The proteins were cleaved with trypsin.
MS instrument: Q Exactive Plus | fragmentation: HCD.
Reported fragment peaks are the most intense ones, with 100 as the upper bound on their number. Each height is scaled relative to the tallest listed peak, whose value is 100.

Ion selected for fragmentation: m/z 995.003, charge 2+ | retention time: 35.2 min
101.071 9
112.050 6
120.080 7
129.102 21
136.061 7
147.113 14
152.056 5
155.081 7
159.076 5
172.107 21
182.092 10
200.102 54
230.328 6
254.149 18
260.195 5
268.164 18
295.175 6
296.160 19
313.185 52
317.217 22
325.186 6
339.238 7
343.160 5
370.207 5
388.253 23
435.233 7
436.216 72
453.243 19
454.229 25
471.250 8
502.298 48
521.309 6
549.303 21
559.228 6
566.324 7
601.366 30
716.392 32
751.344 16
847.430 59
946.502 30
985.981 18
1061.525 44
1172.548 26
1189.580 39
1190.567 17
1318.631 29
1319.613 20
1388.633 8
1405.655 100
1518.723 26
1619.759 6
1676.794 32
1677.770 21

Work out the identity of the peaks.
{"y1 +K": 147.113, "y2 +L": 260.195, "y3 +G": 317.217, "y4 +A": 388.253, "y5 +N": 502.298, "y6 +V": 601.366, "y7 +D": 716.392, "y8 +M": 847.430, "y9 +V": 946.502, "y10 +D": 1061.525, "y11 +Q": 1189.580, "y12 +E": 1318.631, "y13 +S": 1405.655, "y14 +L": 1518.723, "y16 +GT": 1676.794, "b2 +QA": 200.102, "b3 +I": 313.185, "b4 +G": 370.207, "b5 +T": 471.250, "b13": 1388.633, "y1-H2O": 129.102, "y11-NH3": 1172.548, "b2-H2O": 182.092, "b3-H2O": 295.175, "b3-NH3": 296.160, "b5-H2O": 453.243, "b5-NH3": 454.229, "b6-H2O": 566.324, "a1": 101.071, "a2": 172.107, "precursor-H2O++": 985.981, "internal-GT": 159.076, "internal-QDV": 343.160}

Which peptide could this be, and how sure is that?
QAIGTLSEQDVMDVNAGLK (firm, 99%)

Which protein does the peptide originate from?
Outer membrane protein TolC (tolC, Q9K2Y1), residues 416 to 434.

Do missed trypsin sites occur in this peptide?
Zero missed sites.

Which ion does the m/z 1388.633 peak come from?
The peak at m/z 1388.633 is assigned to b13, which represents the first 13 residues (QAIGTLSEQDVMD), charge 1+.